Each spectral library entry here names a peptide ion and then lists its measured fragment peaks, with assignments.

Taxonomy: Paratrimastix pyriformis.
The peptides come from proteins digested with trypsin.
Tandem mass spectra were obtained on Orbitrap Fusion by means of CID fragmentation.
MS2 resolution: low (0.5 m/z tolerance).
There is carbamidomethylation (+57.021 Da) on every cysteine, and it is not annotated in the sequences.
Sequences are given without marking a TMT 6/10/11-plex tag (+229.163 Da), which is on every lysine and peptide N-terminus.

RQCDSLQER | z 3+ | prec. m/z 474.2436
158.07	25	?
175.13	170	y1
176.16	22	?
193.84	21	?
230.26	19	?
241.21	20	?
244.02	29	?
257.77	43	?
269.15	24	?
304.20	48	y2
337.52	39	?
341.28	26	?
344.38	26	?
344.98	23	?
346.64	120	?
350.00	23	?
359.14	77	?
359.87	29	?
380.35	20	?
386.38	36	?
387.12	26	?
394.53	22	?
395.36	999	b4(2+)
397.98	23	?
415.10	32	?
430.15	53	?
432.24	140	y3
433.27	39	y3 M+1
438.89	114	b5(2+)
442.56	34	?
444.08	109	?
453.82	29	?
454.86	36	?
457.96	32	?
459.10	35	?
460.21	67	?
462.86	44	?
464.38	50	?
468.50	226	p-18(3+)
481.48	33	?
486.62	25	?
495.20	80	?
495.88	50	?
497.23	70	?
498.32	24	?
504.32	28	?
509.40	31	?
514.14	31	?
545.35	197	y4
546.50	20	y4 M+1
550.56	66	?
559.42	408	b7(2+)
602.03	21	?
609.99	184	?
614.51	49	?
615.48	61	?
624.02	647	b8(2+)
625.50	38	?
631.39	43	?
632.31	781	y5
633.36	272	y5 M+1
634.31	38	?
729.33	20	?
747.35	30	y6
Estimated confidence: 99%

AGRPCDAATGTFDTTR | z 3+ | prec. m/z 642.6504
230.24	19	?
257.78	36	?
297.94	17	?
333.25	27	?
373.16	39	?
377.23	337	y3
378.25	31	y3 M+1
389.86	19	?
395.13	69	?
407.72	81	?
435.23	28	?
443.80	543	b6(2+)
470.80	57	?
472.39	20	?
479.27	36	b7(2+)
492.30	34	y4
497.34	81	b3-17
498.28	21	b3-17 M+1
514.69	80	?
543.22	19	?
556.43	25	?
565.28	50	?
578.74	28	?
593.95	61	b10(2+)
598.38	22	?
607.28	22	?
610.70	31	?
612.25	76	?
622.01	125	?
624.94	19	?
628.10	270	?
630.26	40	?
630.96	32	?
633.68	27	?
635.39	38	?
636.69	148	p-18(3+)
708.91	27	?
717.91	58	b12(2+)
726.43	27	?
728.23	19	?
740.32	33	y6
753.26	26	?
766.40	51	?
774.68	20	?
775.46	999	b13(2+)
797.52	102	y7
803.96	41	?
816.94	39	?
825.99	56	b14(2+)
845.51	22	?
849.03	45	?
854.43	35	?
862.40	17	?
867.34	31	?
869.47	33	b6-17
875.72	24	?
876.53	54	b15(2+)
884.76	293	?
886.43	180	b6
898.53	84	y8
940.41	19	?
969.49	49	y9
1040.57	206	y10
1041.81	43	?
Estimated confidence: 99%

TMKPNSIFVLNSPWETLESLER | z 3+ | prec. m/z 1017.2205
504.27	102	y4
515.61	69	?
559.29	146	b6(2+)
601.76	143	?
602.37	143	?
607.36	71	?
615.66	234	?
616.38	183	y5-17
630.17	76	?
633.22	62	?
675.42	131	?
689.51	989	b8(2+)
739.12	999	b9(2+)
795.47	401	b10(2+)
796.33	263	?
819.76	119	?
838.25	63	?
843.49	63	b11-18(2+)
847.25	144	?
848.20	67	?
852.35	372	b11(2+)
853.09	512	?
882.20	186	?
883.04	123	?
887.40	113	?
889.71	84	?
896.20	616	b12(2+)
910.62	107	y15(2+)
917.53	74	?
918.66	129	?
919.58	108	?
953.27	66	?
956.00	64	?
958.20	71	y16-18(2+)
972.51	105	?
976.57	64	y8
997.47	70	?
999.44	105	?
1005.75	160	?
1090.63	68	?
1091.98	64	?
1099.10	92	?
1100.42	72	?
1102.21	77	b15(2+)
1153.47	66	?
1165.09	89	?
1216.85	70	?
1259.75	519	y10
1260.73	440	y10 M+1
1274.12	106	b18(2+)
1293.95	72	?
1346.74	236	y11
1347.94	191	y11 M+1
1360.75	119	?
1429.94	74	?
1439.19	98	?
1440.06	66	?
1443.77	74	y12-17
1447.10	92	?
1460.74	391	y12
1461.76	254	y12 M+1
1573.88	214	y13
1574.81	112	y13 M+1
1673.89	62	?
Estimated confidence: 99%